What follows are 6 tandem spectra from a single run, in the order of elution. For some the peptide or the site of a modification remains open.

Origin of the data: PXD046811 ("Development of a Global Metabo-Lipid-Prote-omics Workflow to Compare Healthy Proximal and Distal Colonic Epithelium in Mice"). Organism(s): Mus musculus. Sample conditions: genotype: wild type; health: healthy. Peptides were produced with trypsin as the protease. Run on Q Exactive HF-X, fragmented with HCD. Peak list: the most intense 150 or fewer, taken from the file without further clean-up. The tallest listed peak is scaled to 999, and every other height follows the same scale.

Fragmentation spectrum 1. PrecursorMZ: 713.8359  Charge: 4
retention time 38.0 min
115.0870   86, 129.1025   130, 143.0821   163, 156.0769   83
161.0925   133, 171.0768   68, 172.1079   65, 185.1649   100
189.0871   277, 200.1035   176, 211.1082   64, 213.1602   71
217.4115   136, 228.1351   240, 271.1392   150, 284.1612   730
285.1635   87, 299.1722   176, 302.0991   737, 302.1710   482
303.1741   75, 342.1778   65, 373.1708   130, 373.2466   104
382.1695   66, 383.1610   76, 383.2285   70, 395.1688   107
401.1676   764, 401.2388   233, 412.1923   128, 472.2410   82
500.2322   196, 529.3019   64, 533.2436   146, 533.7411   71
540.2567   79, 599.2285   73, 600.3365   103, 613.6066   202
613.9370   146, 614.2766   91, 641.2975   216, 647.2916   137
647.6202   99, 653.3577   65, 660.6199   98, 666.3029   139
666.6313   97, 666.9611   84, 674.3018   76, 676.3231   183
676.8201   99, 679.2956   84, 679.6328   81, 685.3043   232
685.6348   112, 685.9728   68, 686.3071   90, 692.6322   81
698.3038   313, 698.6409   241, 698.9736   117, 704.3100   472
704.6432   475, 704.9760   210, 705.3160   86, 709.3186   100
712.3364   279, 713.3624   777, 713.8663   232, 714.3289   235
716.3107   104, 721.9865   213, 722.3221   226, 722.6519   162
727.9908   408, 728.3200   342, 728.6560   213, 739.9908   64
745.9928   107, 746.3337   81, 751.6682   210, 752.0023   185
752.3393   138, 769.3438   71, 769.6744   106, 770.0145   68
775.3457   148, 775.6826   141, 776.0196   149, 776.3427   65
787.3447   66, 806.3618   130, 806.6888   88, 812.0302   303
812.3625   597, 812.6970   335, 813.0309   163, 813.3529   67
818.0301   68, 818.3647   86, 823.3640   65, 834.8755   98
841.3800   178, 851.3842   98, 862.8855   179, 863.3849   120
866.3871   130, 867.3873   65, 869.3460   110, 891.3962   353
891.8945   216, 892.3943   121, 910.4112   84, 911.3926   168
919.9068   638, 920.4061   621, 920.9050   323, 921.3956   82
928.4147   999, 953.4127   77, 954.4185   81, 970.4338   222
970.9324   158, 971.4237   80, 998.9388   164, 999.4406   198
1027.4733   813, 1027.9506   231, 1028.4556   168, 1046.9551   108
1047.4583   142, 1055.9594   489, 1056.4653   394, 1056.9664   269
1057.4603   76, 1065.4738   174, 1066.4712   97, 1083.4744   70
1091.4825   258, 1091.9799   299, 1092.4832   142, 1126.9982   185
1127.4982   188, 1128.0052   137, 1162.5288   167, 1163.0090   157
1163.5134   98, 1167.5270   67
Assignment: TSIVQAAAGGGTGGGSNN[Deamidated]GKTPVC[Carbamidomethyl]HQC[Carbamidomethyl]HK (80%); else TSIVQAAAGGGTGGGSN[Deamidated]NGKTPVC[Carbamidomethyl]HQC[Carbamidomethyl]HK (10%)
Localization is not certain.
Protein's organism: Mus musculus
Fragment ions (first sequence):
284.1612 → b3-H2O+
919.9068 → y17++
920.4061 → y17++ isotope
1055.9594 → y21++
302.1710 → b3+
704.6432 → y21+++ isotope
704.3100 → y21+++
727.9908 → y22+++
1056.4653 → y21++ isotope
891.3962 → y16++
728.3200 → y22+++ isotope
920.9050 → y17++ 2nd isotope
1091.9799 → y22++ isotope
189.0871 → b2+
1056.9664 → y21++ 2nd isotope
1091.4825 → y22++
228.1351 → internal VQ
401.2388 → b4+
685.3043 → y20+++
970.4338 → y18++
891.8945 → y16++ isotope
728.6560 → y22+++ 2nd isotope
751.6682 → y23+++
704.9760 → y21+++ 2nd isotope
613.6066 → y17+++
999.4406 → y19++ isotope
1127.4982 → y23++ isotope
1126.9982 → y23++
752.0023 → y23+++ isotope
676.3231 → y11++
862.8855 → y15++
299.1722 → internal VQA
200.1035 → internal QA
1065.4738 → y8+
911.3926 → y17-NH3++
1162.5288 → y24++
998.9388 → y19++
143.0821 → internal AA
970.9324 → y18++ isotope
271.1392 → internal QAA
776.0196 → y24+++ 2nd isotope
775.3457 → y24+++
613.9370 → y17+++ isotope
533.2436 → y8++
1047.4583 → y21-H2O++ isotope
1092.4832 → y22++ 2nd isotope
775.6826 → y24+++ isotope
666.3029 → y19+++
752.3393 → y23+++ 2nd isotope
1128.0052 → y23++ 2nd isotope
647.2916 → y18+++
161.0925 → a2+
129.1025 → y1-H2O+
892.3943 → y16++ 2nd isotope
863.3849 → y15++ isotope
685.6348 → y20+++ isotope
869.3460 → y6+
1046.9551 → y21-H2O++
373.2466 → a4+
600.3365 → b6+
185.1649 → internal IV-CO
709.3186 → y5+
676.8201 → y11++ isotope
647.6202 → y18+++ isotope
1066.4712 → y8+ isotope
666.6313 → y19+++ isotope
614.2766 → y17+++ 2nd isotope
686.3071 → y20+++ 3rd isotope
285.1635 → b3-H2O+ isotope
705.3160 → y21+++ 3rd isotope
115.0870 → internal AA-CO
818.3647 → y25+++ isotope
666.9611 → y19+++ 2nd isotope
1057.4603 → y21++ 3rd isotope
303.1741 → b3+ isotope
533.7411 → y8++ isotope
213.1602 → internal IV
383.2285 → b4-H2O+
685.9728 → y20+++ 2nd isotope
818.0301 → y25+++
171.0768 → b2-H2O+
342.1778 → internal QAAA
172.1079 → internal QA-CO
653.3577 → b7-H2O+
529.3019 → b5+

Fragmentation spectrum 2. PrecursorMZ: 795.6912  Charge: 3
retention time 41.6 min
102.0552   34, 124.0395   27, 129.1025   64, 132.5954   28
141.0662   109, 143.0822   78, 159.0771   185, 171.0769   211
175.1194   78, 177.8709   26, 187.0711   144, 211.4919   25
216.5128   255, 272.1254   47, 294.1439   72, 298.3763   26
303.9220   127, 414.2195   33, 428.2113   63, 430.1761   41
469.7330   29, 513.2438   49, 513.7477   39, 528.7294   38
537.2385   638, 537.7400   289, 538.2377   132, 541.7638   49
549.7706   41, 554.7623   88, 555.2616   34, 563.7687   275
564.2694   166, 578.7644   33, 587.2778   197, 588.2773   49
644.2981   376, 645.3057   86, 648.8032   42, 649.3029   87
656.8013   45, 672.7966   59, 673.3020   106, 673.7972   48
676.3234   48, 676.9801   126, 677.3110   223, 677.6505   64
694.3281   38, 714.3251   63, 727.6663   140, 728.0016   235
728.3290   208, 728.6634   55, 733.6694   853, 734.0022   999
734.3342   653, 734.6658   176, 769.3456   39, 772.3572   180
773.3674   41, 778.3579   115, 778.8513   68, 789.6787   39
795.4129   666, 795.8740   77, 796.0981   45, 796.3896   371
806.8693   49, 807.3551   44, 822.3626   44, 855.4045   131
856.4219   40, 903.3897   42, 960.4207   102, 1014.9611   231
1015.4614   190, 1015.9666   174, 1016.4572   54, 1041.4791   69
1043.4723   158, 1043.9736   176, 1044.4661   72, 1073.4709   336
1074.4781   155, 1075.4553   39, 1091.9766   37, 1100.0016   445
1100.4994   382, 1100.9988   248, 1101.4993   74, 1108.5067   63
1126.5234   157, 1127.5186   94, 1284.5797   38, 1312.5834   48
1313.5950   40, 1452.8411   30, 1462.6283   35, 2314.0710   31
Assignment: GEP[Oxidation]GP[Oxidation]GGRPGFP[Oxidation]GTP[Oxidation]GMQGP[Oxidation]P[Oxidation]GER (20%); else GEP[Oxidation]GPGGRP[Oxidation]GFP[Oxidation]GTP[Oxidation]GMQGP[Oxidation]P[Oxidation]GER (20%)
Localization is not certain.
Fragment ions (first sequence):
734.0022 → y22+++ isotope
733.6694 → y22+++
734.3342 → y22+++ 2nd isotope
537.2385 → y10++
1100.0016 → y22++
1100.4994 → y22++ isotope
644.2981 → y6+
1073.4709 → y10+
537.7400 → y10++ isotope
1100.9988 → y22++ 2nd isotope
1014.9611 → y20++
171.0769 → internal P[Oxidation]G
587.2778 → y5+
1015.4614 → y20++ isotope
159.0771 → a2+
772.3572 → y7+
1043.9736 → y21++ isotope
734.6658 → y22+++ 3rd isotope
1015.9666 → y20++ 2nd isotope
1043.4723 → y21++
1074.4781 → y10+ isotope
187.0711 → b2+
538.2377 → y10++ 2nd isotope
960.4207 → y9+
645.3057 → y6+ isotope
143.0822 → internal P[Oxidation]G-CO
175.1194 → y1+
1101.4993 → y22++ 3rd isotope
1044.4661 → y21++ 2nd isotope
294.1439 → y5++
1041.4791 → b11+
672.7966 → y13++
588.2773 → y5+ isotope
1312.5834 → b14+
272.1254 → a3+
656.8013 → b14++
807.3551 → b17++
903.3897 → y8+
773.3674 → y7+ isotope
430.1761 → internal P[Oxidation]GMQ
1313.5950 → b14+ isotope
789.6787 → p-H2O+++
528.7294 → y10-NH3++
102.0552 → E immonium
578.7644 → y11-H2O++

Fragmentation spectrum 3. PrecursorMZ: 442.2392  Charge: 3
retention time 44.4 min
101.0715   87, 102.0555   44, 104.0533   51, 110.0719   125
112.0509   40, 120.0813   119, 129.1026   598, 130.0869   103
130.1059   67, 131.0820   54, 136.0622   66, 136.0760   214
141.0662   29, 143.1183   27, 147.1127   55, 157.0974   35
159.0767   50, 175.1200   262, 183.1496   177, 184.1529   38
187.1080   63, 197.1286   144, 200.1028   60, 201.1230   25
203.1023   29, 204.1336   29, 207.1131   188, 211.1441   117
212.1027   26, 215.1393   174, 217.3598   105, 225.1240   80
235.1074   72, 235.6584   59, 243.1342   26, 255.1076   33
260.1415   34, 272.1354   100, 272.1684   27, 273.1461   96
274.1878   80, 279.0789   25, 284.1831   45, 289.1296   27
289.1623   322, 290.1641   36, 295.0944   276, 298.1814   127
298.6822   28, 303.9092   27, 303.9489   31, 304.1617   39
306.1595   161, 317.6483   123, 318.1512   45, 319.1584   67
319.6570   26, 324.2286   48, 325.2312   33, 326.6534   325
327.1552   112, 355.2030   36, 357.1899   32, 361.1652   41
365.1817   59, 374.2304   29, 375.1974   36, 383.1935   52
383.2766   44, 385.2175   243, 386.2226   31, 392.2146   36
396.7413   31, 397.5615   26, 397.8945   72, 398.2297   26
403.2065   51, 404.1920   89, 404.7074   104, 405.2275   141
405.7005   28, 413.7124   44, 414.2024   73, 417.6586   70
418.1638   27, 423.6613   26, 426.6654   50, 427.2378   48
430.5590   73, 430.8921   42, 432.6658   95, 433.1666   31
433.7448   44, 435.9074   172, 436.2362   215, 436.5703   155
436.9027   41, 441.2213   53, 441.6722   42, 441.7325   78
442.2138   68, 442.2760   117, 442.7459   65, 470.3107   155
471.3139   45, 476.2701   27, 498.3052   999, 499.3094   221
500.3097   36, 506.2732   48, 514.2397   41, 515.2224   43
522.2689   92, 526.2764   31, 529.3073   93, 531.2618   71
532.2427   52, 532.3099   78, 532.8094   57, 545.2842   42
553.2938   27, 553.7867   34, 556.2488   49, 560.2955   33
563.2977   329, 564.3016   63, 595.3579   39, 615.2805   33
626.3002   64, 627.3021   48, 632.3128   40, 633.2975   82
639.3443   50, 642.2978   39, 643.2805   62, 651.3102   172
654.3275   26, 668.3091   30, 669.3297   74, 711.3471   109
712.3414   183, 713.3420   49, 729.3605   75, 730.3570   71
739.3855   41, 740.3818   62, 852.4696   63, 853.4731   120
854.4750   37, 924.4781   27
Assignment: DRLLPPTQNNR selected as M+1 (55%); else DRLLPPTQN[Deamidated]NR (25%)
A deamidated peptide is hard to tell from a heavier isotope of the unmodified one.
Fragment ions (first sequence):
498.3052 → b4+
289.1623 → y2+
175.1200 → y1+
385.2175 → b3+
499.3094 → b4+ isotope
436.2362 → p-NH3+++
712.3414 → y6-NH3+
435.9074 → p-H2O+++
470.3107 → a4+
436.5703 → p-NH3+++ isotope
298.1814 → b5++
711.3471 → y6-H2O+
404.7074 → y7-H2O++
272.1354 → b2+
101.0715 → Q immonium
729.3605 → y6+
531.2618 → y4+
365.1817 → y6++
403.2065 → y3+
713.3420 → y6-NH3+ isotope
324.2286 → internal LLP
471.3139 → a4+ isotope
383.2766 → internal RLL
413.7124 → y7++
514.2397 → y4-NH3+
436.9027 → p-NH3+++ 2nd isotope
632.3128 → y5+
595.3579 → b5+
500.3097 → b4+ 2nd isotope
290.1641 → y2+ isotope
615.2805 → y5-NH3+
255.1076 → b2-NH3+
386.2226 → b3+ isotope
298.6822 → b5++ isotope

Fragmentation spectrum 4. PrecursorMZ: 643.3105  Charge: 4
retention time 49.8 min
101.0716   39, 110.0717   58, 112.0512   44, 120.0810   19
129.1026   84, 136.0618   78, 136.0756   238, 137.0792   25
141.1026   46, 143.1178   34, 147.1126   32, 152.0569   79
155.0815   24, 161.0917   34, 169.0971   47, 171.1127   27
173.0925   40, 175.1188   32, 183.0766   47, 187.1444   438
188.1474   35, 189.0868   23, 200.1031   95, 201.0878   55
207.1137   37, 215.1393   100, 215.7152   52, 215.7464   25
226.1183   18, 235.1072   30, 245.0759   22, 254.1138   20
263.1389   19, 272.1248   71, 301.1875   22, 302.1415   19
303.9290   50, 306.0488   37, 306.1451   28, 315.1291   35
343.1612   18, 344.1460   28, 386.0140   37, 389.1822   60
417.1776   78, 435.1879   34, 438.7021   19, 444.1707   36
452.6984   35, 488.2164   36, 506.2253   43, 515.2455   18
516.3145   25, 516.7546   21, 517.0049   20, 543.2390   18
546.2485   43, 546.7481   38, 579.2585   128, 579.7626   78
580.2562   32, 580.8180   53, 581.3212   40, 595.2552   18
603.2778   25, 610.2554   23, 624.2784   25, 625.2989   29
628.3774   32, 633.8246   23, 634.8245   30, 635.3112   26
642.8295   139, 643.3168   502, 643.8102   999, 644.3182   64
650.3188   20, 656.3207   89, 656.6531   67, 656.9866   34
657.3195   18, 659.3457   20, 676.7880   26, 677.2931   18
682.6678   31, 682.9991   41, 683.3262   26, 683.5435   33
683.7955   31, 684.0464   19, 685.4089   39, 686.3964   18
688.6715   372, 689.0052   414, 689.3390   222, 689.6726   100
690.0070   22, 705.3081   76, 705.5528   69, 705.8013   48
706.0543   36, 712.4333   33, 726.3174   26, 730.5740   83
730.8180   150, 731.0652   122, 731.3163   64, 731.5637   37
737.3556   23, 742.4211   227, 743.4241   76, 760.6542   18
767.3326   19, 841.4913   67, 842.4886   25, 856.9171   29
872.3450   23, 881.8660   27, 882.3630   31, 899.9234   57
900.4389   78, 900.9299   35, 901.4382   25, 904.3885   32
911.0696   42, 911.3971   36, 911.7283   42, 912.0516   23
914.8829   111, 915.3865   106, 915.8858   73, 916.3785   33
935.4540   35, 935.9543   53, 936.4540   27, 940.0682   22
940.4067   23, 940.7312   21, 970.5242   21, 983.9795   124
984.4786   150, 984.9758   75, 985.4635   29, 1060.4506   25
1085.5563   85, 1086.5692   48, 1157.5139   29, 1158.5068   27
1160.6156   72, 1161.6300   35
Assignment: EAAYAPPASGN[Deamidated]QNHPGMYPVSGPKK selected as M+1 (40%); else EAAYAPPASGNQN[Deamidated]HPGMYPVSGPKK selected as M+1 (40%); else EAAYAPPASGNQ[Deamidated]NHPGMYPVSGPKK selected as M+1 (10%)
Protein's organism: Mus musculus
Fragment ions (first sequence):
689.0052 → y20+++ isotope
688.6715 → y20+++
136.0756 → Y immonium
689.3390 → y20+++ 2nd isotope
984.4786 → y19++ isotope
983.9795 → y19++
689.6726 → y20+++ 3rd isotope
656.3207 → y19+++
129.1026 → y1-H2O+
417.1776 → b4-H2O+
705.3081 → b14++
984.9758 → y19++ 2nd isotope
1160.6156 → y11+
272.1248 → b3+
656.6531 → y19+++ isotope
110.0717 → H immonium
201.0878 → b2+
935.9543 → y18++ isotope
183.0766 → b2-H2O+
506.2253 → b5+
173.0925 → a2+
101.0716 → Q immonium
488.2164 → b5-H2O+
935.4540 → y18++
656.9866 → y19+++ 2nd isotope
435.1879 → b4+
712.4333 → y7+
147.1126 → y1+
306.1451 → internal AAY
936.4540 → y18++ 2nd isotope
603.2778 → b6+
137.0792 → Y immonium isotope
516.3145 → y5+
254.1138 → b3-H2O+
657.3195 → y19+++ 3rd isotope

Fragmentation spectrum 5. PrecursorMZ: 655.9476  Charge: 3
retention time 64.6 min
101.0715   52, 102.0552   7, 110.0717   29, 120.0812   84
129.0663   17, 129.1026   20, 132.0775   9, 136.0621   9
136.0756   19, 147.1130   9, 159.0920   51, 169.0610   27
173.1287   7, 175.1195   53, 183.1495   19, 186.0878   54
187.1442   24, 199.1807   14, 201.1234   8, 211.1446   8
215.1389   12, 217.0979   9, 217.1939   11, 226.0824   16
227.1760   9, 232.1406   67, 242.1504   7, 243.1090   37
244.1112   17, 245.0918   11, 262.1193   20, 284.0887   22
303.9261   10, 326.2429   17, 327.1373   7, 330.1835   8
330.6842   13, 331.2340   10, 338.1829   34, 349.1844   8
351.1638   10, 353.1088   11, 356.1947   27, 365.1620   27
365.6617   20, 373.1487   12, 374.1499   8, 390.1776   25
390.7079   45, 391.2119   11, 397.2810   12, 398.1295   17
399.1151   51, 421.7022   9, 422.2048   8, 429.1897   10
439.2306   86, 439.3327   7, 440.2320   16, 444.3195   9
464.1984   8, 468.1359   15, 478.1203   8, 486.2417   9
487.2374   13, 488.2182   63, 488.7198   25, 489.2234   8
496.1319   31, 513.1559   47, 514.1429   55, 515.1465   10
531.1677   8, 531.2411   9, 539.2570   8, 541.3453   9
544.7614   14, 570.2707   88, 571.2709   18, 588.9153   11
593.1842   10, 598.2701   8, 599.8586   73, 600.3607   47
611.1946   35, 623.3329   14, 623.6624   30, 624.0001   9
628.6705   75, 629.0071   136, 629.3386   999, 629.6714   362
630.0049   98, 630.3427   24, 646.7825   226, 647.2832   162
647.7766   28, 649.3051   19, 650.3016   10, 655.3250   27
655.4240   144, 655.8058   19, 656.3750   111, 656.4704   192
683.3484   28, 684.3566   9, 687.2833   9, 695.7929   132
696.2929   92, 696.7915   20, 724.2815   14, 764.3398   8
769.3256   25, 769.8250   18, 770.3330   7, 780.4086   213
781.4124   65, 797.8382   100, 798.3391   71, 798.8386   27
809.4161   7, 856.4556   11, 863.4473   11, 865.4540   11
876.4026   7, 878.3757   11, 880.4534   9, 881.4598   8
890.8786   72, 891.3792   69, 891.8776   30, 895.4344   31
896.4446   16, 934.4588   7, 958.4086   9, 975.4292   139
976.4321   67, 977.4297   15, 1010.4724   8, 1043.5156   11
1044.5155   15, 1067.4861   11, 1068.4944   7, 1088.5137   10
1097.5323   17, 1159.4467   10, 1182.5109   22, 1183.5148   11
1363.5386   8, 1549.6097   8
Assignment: GQWGFPNC[Carbamidomethyl]RPC[Carbamidomethyl]VC[Carbamidomethyl]N[Deamidated]GR (75%)
Fragment ions:
695.7929 → y11++
797.8382 → y13++
696.2929 → y11++ isotope
120.0812 → F immonium
890.8786 → y14++
798.3391 → y13++ isotope
891.3792 → y14++ isotope
232.1406 → y2+
186.0878 → b2+
175.1195 → y1+
101.0715 → Q immonium
159.0920 → W immonium
891.8776 → y14++ 2nd isotope
798.8386 → y13++ 2nd isotope
169.0610 → b2-NH3+
769.3256 → y12++
696.7915 → y11++ 2nd isotope
769.8250 → y12++ isotope
429.1897 → b4+
687.2833 → y11-NH3++
770.3330 → y12++ 2nd isotope

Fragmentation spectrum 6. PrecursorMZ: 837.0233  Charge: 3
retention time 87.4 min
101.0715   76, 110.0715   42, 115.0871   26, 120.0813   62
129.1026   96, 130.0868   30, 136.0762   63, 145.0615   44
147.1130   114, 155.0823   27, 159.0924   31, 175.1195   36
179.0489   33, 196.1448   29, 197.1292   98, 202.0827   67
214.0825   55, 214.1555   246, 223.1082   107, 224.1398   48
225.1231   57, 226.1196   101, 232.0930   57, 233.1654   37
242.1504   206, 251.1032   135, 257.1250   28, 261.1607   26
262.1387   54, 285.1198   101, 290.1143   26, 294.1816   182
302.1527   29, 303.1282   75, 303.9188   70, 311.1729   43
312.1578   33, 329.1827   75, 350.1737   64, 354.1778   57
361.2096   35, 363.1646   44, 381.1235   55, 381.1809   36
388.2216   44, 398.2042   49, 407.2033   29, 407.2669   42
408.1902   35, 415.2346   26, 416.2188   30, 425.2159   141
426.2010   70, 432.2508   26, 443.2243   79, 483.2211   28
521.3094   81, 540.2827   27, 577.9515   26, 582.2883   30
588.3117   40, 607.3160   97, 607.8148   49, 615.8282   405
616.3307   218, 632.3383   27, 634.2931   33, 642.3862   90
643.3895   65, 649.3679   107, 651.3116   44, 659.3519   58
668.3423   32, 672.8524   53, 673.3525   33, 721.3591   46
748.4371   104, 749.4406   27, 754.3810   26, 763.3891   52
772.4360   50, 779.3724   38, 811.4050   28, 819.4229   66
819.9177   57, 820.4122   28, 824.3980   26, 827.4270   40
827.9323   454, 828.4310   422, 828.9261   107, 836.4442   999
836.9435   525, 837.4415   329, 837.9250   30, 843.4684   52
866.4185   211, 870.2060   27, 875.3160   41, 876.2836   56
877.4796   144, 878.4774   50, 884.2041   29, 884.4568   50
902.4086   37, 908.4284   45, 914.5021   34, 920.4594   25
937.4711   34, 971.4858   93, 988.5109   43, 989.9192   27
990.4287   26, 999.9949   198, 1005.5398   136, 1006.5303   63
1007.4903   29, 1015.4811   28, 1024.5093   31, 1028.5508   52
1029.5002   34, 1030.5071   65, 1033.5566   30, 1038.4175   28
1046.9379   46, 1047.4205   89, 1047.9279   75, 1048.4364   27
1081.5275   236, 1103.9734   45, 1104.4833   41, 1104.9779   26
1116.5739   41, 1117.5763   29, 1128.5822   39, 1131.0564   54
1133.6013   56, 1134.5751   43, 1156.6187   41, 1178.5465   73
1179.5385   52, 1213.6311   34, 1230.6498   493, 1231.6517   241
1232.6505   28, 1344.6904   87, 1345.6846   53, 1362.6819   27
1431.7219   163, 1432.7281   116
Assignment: SGSAIDSISLHWDTYPSHC[Carbamidomethyl]NTC[Carbamidomethyl] selected as M+1 (25%); else SGSAIDSISLHWDTYPSHC[Carbamidomethyl]N[Deamidated]TC[Carbamidomethyl] (5%)
A deamidated peptide is hard to tell from a heavier isotope of the unmodified one.
Fragment ions (first sequence):
285.1198 → b4-H2O+
303.1282 → b4+
136.0762 → Y immonium
232.0930 → b3+
214.0825 → b3-H2O+
381.1235 → y6-NH3++
398.2042 → b5-H2O+
1046.9379 → y17++
388.2216 → a5+
145.0615 → b2+
110.0715 → H immonium
875.3160 → y7+
179.0489 → y1+
159.0924 → W immonium
416.2188 → b5+
1038.4175 → y17-NH3++